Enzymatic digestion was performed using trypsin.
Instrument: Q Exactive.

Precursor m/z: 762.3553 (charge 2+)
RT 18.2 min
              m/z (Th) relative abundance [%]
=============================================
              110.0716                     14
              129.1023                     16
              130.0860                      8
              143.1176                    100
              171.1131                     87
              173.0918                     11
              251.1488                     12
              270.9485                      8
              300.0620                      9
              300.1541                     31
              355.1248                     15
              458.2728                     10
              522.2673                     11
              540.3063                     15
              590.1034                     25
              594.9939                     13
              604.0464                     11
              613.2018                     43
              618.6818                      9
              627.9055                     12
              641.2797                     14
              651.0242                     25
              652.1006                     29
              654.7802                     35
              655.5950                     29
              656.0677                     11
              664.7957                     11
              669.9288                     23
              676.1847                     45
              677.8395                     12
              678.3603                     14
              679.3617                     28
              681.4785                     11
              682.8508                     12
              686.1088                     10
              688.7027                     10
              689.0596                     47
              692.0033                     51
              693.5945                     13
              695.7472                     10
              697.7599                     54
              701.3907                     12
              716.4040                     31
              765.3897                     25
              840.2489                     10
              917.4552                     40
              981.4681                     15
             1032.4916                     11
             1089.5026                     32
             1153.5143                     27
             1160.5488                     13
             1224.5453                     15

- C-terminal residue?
  Arginine, i.e. R.

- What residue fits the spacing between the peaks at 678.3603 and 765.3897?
  The step is 87.0294; serine (S) has residue mass 87.0320 and matches it.

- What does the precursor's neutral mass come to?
  1522.696 Da = 2 × (m/z − 1.00728).

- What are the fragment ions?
  m/z 522.27: y4
m/z 678.36: y6
m/z 765.39: y7
m/z 981.47: y9
m/z 1153.51: y11
m/z 1224.55: y12
m/z 171.11: b2
m/z 300.15: b3
m/z 458.27: y4-CH4SO
m/z 701.39: y7-CH4SO
m/z 1032.49: y10-CH4SO
m/z 1160.55: y12-CH4SO
m/z 143.12: a2

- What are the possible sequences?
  {"AVEAGDSESGVTVM[+15.9949]R": 0.99}